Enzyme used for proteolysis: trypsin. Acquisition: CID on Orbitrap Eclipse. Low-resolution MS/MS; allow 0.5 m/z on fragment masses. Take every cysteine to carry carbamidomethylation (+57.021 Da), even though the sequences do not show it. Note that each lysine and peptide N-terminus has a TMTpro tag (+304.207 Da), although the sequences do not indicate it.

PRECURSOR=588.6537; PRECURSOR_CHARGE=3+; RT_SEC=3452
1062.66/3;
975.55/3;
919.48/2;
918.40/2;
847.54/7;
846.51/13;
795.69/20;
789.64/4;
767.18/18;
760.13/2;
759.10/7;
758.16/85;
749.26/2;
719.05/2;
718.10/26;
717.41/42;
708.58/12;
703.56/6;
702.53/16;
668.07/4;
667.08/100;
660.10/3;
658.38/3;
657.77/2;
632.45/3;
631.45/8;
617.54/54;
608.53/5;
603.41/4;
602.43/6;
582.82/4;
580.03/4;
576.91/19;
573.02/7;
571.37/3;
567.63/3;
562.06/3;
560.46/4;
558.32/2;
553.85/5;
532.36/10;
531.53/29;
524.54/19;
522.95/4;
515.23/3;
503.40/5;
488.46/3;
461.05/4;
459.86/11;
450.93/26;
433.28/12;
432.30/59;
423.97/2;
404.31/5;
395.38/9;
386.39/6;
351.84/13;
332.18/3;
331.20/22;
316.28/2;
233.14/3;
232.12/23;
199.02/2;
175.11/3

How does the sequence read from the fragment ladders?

A neutral mass of 1762.939 Da follows from the precursor at m/z 588.6537 with charge 3+.

y series, C-terminal residue first, counted from water plus a proton (19.018):
y1 175.11: +156.09 = R
y2 232.12: +57.01 = G
y3 331.20: +99.08 = V
y4 432.30: +101.10 = T
y6 602.43: +170.13 = a gap that fits A + V, or G + L/I (order open)
y8 846.51: +244.08 = a gap that fits D + E, or F + P, or L/I + M, or M(+15.99) + P (order open)
y9 975.55: +129.04 = E
y10 1062.66: +87.11 = S
Step from the last y ion to MH+: 701.29 = residues left unassigned

b series | from N-terminus | start H+ (1.007):
b1 404.31: +403.30 = V with the terminal +304.21
b2 503.40: +99.09 = V
b3 560.46: +57.06 = G
b5 702.53: +142.07 = maybe A + A
b6 789.64: +87.11 = S

Partial sequence: VVG[142.07]SE[244.08][170.13]TVGR.

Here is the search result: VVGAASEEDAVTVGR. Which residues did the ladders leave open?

142.07 = AA (calculated 142.074)
244.08 = ED (calculated 244.070)
170.13 = AV (calculated 170.106)
Whole peptide: calculated 1762.939 Da, measured 1762.939.

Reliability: 0.99
Ions assigned: y1+ at 175.11; y2+ at 232.12; y3+ at 331.20; b5++ at 351.84; b6++ at 395.38; b1+ at 404.31; y8++ at 423.97; y4+ at 432.30; y4+ M+1 at 433.28; b7-H2O++ at 450.93; b7++ at 459.86; y9++ at 488.46; b2+ at 503.40; b8++ at 524.54; y5+ or y10++ at 531.53; b3+ at 560.46; y6+ at 602.43; b10++ at 617.54; b4+ or y13++ at 631.45; b11++ at 667.08; b5+ at 702.53; b5+ M+1 at 703.56; b12-H2O++ at 708.58; y7+ or b12++ at 717.41; b13-H2O++ at 758.16; b13++ at 767.18; b6+ at 789.64; b14++ at 795.69; y8+ at 846.51; y8+ M+1 at 847.54; y9+ at 975.55; y10+ at 1062.66